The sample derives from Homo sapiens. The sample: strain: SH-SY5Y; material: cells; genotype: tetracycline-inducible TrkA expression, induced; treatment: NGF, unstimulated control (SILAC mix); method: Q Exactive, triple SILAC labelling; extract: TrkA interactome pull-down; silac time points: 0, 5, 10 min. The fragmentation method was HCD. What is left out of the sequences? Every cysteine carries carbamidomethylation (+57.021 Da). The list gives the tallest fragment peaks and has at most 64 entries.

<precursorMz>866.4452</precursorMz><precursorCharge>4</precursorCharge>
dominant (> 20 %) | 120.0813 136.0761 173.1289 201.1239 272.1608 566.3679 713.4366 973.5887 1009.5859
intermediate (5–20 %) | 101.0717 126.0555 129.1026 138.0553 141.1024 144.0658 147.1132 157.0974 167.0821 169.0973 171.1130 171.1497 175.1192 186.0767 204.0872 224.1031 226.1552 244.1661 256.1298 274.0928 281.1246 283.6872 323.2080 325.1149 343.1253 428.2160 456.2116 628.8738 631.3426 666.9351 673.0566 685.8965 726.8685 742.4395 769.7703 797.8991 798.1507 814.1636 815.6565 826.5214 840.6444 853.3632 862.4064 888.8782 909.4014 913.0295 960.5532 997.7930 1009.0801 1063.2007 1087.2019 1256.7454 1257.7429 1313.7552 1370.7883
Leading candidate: KSCDKTHTCPPCPAPELLGGPSVFLFPPKPK
Certainty: 90%
Chemical formula: C156H244N40O43S3 | Intensity explained: 35% | Cleavages seen: 10 of 30 | Neutral mass: 3461.752 Da | Stretches of unproven order: K1-L17, P21-V23, P27-K29
Explained peaks: 120.0813 (immonium F), 129.1026 (y1-H2O), 147.1132 (y1), 226.1552 (y2-H2O), 244.1661 (y2), 283.6872 (y5++), 323.2080 (PPK internal), 566.3679 (y5), 628.8738 (y11++), 685.8965 (y13++), 713.4366 (y6), 742.4395 (y14++), 826.5214 (y7), 973.5887 (y8), 1256.7454 (y11), 1257.7429 (y11 13C), 1313.7552 (y12), 1370.7883 (y13)